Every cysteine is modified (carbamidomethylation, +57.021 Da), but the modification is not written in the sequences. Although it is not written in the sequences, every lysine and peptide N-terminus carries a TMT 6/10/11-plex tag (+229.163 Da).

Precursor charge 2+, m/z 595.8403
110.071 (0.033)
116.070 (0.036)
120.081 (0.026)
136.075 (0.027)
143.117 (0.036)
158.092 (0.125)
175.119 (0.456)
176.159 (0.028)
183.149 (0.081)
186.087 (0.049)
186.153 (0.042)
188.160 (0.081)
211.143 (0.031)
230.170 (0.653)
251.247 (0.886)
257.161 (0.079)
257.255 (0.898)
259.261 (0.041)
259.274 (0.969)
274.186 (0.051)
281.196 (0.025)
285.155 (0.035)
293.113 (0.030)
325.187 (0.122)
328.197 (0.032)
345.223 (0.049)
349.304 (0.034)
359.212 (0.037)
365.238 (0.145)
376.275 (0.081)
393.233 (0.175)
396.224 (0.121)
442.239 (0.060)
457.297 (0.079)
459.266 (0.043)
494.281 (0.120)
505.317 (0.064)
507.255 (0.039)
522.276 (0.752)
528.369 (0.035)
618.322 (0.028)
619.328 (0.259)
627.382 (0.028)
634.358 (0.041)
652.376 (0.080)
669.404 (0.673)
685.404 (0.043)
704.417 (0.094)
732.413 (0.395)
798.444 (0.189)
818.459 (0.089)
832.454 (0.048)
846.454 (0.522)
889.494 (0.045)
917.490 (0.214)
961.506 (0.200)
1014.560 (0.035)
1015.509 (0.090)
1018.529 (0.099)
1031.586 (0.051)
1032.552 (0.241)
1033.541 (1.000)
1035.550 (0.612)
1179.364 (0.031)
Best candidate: YEPINAVR
Estimated confidence: firm, 99%
Matched intensity: 47% | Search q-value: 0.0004 | Source protein: Transporter (MGAL_10B035031, A0A8B6HP71) | Protein positions: 719-726 | Protein's organism: Mytilus galloprovincialis | Observed mass: 1189.666 Da | Residues the ladder does not order: none
Explained peaks: 175.119 = y1 | 274.186 = y2 | 345.223 = y3 | 459.266 = y4 | 669.404 = y6 | 798.444 = y7 | 393.233 = b1 | 522.276 = b2 | 619.328 = b3 | 732.413 = b4 | 846.454 = b5 | 917.490 = b6 | 158.092 = y1-NH3 | 257.161 = y2-NH3 | 328.197 = y3-NH3 | 442.239 = y4-NH3 | 652.376 = y6-NH3 | 365.238 = a1 | 494.281 = a2 | 704.417 = a4 | 818.459 = a5 | 889.494 = a6 | 285.155 = internal NAV | 325.187 = internal PIN | 396.224 = internal PINA | 136.075 = immonium Y | 230.170 = whole tag

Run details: Sample source (organism): Mytilus galloprovincialis. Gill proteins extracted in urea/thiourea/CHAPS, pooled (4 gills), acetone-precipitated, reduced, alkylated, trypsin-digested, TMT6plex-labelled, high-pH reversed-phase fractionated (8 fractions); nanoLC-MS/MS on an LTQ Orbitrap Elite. Recorded for this sample: run type: fraction series; material: gills; mixed conditions: control, solvent control (acetone) and TDCPP 10 µg/L at 7 and 28 days; extract: high pH reversed-phase peptide fraction; fraction: fraction 3. Digested with trypsin. Which instrument? LTQ Orbitrap Elite.